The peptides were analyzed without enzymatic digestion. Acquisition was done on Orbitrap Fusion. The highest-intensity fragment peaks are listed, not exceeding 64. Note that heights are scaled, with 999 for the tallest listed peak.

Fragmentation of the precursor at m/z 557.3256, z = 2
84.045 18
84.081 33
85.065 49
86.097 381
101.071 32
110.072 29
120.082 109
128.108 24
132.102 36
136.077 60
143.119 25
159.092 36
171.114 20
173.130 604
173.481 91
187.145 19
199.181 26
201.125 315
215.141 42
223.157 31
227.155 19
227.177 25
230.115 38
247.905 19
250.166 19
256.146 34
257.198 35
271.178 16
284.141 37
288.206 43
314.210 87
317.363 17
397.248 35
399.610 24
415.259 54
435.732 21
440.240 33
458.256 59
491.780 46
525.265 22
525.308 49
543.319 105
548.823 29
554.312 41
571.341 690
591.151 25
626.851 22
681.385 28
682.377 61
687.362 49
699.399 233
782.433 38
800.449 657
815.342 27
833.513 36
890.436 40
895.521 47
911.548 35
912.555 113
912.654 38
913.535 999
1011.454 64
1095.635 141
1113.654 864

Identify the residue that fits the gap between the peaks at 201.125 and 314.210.
Observed difference: 113.085. Matching residue: leucine or isoleucine (L/I). Residue mass: 113.084.

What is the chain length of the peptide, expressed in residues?
A total of 9 residues.

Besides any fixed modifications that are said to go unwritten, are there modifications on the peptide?
Nope.

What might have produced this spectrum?
SILTQPWRL [99%]

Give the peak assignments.
913.535 y7+, 1113.654 parent+, 571.341 y4+, 800.449 y6+, 173.130 a2+, 86.097 imm(L/I), 201.125 b2+, 699.399 y5+, 543.319 b5+, 314.210 b3+, 682.377 y5-NH3+, 415.259 b4+, 525.308 b5-H2O+, 895.521 y7-H2O+, 491.780 b8++, 288.206 y2+, 215.141 LT internal, 554.312 y4-NH3+, 782.433 y6-H2O+, 230.115 TQ internal, 284.141 PW internal, 159.092 imm(W), 132.102 y1+, 397.248 b4-H2O+, 256.146 PW-CO internal, 101.071 imm(Q), 199.181 IL-CO internal, 227.177 IL internal, 187.145 LT-CO internal, 84.045 imm(Q-NH3), 271.178 y2-NH3+

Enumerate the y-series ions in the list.
y1, y2, y4, y5, y6 and y7.

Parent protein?
Protein virilizer homolog (VIRMA, Q69YN4), residues 981 to 989.

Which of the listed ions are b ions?
b2, b3, b4, b5 and b8.